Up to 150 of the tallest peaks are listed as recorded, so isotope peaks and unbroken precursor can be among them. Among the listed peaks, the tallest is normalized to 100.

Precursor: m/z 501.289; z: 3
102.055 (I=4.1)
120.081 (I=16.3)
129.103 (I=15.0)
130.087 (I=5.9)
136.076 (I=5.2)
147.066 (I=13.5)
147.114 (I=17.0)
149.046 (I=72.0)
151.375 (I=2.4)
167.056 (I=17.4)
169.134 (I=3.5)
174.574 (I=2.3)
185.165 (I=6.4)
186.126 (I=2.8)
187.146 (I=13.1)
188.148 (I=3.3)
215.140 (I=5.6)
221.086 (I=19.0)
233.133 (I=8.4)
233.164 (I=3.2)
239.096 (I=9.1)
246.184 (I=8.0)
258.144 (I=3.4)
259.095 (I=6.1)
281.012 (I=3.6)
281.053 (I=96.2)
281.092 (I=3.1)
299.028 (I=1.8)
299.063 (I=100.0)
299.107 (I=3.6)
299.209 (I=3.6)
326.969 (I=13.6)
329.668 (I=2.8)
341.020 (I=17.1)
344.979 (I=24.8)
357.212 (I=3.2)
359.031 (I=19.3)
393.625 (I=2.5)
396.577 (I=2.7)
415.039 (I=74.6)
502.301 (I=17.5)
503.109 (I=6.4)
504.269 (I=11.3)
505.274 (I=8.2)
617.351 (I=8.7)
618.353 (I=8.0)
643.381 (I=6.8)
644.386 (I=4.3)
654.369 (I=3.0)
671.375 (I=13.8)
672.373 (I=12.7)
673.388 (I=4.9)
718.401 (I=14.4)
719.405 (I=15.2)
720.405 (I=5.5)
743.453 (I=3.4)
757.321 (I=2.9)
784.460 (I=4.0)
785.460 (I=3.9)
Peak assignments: immonium E at 102.055 | y1-H2O at 129.103 | y1-NH3 at 130.087 | y1 at 147.114 | b2 at 186.126 | y2 at 246.184 | b3 at 299.209 | y3-H2O at 357.212 | y4 at 504.269 | y5 at 617.351 | a7 at 643.381 | a7 13C at 644.386 | b7 at 671.375 | y6 at 718.401 | b8 at 784.460 | b8 13C at 785.460
ID: KGLLDSGITIEEVK 0.90
Formula: C66H116N16O23
Theoretical neutral mass: 1500.8399 Da
Share of listed intensity explained: 16%
Protein's organism: Saccharomyces cerevisiae

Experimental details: This one is from Saccharomyces cerevisiae. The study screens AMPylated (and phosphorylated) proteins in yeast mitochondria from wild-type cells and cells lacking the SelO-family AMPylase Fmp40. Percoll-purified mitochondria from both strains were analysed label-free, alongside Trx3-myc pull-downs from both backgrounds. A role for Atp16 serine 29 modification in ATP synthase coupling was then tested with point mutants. Recorded for this sample: material: mitochondria; genotype: wild type; method: Orbitrap Exploris 480, DDA positive mode. The sample was digested using trypsin. Fragmentation technique: HCD.